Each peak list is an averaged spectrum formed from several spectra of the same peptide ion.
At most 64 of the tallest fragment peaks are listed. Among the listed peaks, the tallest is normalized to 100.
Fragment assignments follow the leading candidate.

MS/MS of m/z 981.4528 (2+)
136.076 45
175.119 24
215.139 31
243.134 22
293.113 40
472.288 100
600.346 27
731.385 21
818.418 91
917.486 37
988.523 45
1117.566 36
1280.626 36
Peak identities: 175.119 [y1 +R], 472.288 [y4 +PSL], 600.346 [y5 +Q], 731.385 [y6 +M], 818.418 [y7 +S], 917.486 [y8 +V], 988.523 [y9 +A], 1117.566 [y10 +E], 1280.626 [y11 +Y], 243.134 [b2 +EI], 215.139 [a2], 293.113 [YE internal], 136.076 [immonium Y]
Shortlist:
* EIYEM[Oxidation]YEAVSMQPSLR [99%]
Modified residues: oxidation on M5
Molecular formula: C85H132N20O29S2
Calculated monoisotopic mass: 1960.8911 Da
Intensity explained: 100%
Backbone bonds with an ion: 10 of 15
Residues whose order the peaks leave open: E1-I2, Y3-M5, P13-L15

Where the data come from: Species of origin: Escherichia coli. Ions fragmented via HCD.